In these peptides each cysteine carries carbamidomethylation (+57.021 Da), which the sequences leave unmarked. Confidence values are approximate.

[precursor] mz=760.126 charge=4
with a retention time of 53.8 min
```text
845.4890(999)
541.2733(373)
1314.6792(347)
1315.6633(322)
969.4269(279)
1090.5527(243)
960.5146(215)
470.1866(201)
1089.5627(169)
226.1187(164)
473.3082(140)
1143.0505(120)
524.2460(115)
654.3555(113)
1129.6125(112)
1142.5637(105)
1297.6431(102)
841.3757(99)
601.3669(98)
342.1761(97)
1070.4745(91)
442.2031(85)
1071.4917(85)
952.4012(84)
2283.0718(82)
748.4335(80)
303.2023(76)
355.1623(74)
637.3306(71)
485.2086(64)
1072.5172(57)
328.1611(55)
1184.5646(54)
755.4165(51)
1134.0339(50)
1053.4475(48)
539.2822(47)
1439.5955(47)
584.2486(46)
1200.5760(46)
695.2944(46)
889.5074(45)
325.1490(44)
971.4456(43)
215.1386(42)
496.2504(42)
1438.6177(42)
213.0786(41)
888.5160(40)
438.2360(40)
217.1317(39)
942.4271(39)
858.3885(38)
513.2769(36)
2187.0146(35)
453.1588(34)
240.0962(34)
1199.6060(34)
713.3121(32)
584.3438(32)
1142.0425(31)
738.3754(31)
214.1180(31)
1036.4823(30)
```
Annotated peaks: 214.1180 (int. NV); 215.1386 (int. IT); 226.1187 (int. QP); 303.2023 (y3); 328.1611 (b3); 342.1761 (int. QNV); 355.1623 (int. PQE); 442.2031 (b4); 470.1866 (int. PQED); 473.3082 (y5); 513.2769 (a5); 524.2460 (b5-NH3); 541.2733 (b5); 584.3438 (y6-NH3); 601.3669 (y6); 637.3306 (b6-NH3); 654.3555 (b6); 713.3121 (int. PDENKE); 738.3754 (b7-NH3); 748.4335 (y7); 845.4890 (y8); 960.5146 (y9); 1072.5172 (y10-NH3); 1089.5627 (y10); 1142.0425 (y20++); 1199.6060 (y11-H2O); 1200.5760 (y11-NH3); 1297.6431 (y12-NH3); 1314.6792 (y12); 2283.0718 (y20)
Top hit: AQQNVITPDENKEQQPQEDPFQGLGVK, 0.99
Calculated mass: 3036.4789 Da
Matched intensity: 61%
Cleavages seen: 13 of 26
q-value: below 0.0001
Species: Sordaria macrospora
Precursor neutral mass: 3036.475 Da

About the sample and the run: Source organism: Sordaria macrospora. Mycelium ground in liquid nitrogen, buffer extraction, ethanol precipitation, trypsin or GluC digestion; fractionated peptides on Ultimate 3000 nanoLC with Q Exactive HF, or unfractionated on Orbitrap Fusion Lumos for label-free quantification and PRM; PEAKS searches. Protease: trypsin.